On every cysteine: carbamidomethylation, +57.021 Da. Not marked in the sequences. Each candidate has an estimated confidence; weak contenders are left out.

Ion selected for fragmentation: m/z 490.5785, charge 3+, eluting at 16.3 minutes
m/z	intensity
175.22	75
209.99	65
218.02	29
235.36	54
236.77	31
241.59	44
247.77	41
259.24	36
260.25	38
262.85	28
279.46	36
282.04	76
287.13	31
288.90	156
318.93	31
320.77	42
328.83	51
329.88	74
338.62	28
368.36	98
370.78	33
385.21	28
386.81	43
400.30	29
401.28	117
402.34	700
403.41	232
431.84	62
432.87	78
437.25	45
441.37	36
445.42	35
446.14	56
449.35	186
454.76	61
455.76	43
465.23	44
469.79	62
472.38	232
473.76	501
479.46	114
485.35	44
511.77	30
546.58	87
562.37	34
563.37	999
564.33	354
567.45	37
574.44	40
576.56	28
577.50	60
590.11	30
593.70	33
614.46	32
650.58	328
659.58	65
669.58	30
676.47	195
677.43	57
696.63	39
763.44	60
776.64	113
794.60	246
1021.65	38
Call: KVTGTYGSLNCNR
Probability correct: 99%
Other candidates: none
Chemical formula: C60H100N20O21S | Theoretical neutral mass: 1468.7093 Da | Mass error: +3.0 ppm | Intensity explained: 39% | Bonds covered: 6 of 12 | Protein: Secreted protein (SLIV_36430, A0ABN4ELR6) | Location: 161-173 | Neutral mass: 1468.714 Da | Order not fixed by the main ion series: K1-Y6, C11-N12
Labelled peaks: 563.37 y4; 564.33 y4 13C; 650.58 b6; 794.60 b8; 676.47 y5; 449.35 y3; 368.36 b4-H2O; 175.22 y1; 763.44 y6; 677.43 y5 13C; 1021.65 b10

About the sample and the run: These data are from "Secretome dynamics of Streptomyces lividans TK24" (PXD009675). Organism: Streptomyces lividans TK24. Culture supernatant filtered, proteins precipitated with TCA/acetone; in-solution digestion (MM, MMCAS) or in-gel digestion (NB, Ph); peptides analysed on Orbitrap Q Exactive / LTQ Orbitrap Velos. The sample: strain: TK24; material: culture supernatant (secretome); medium: minimal medium; time: late-log exponential phase; method: in-solution digestion. Proteolysis: trypsin. Fragment ions were generated by CID. MS2 resolution: low (0.5 m/z tolerance).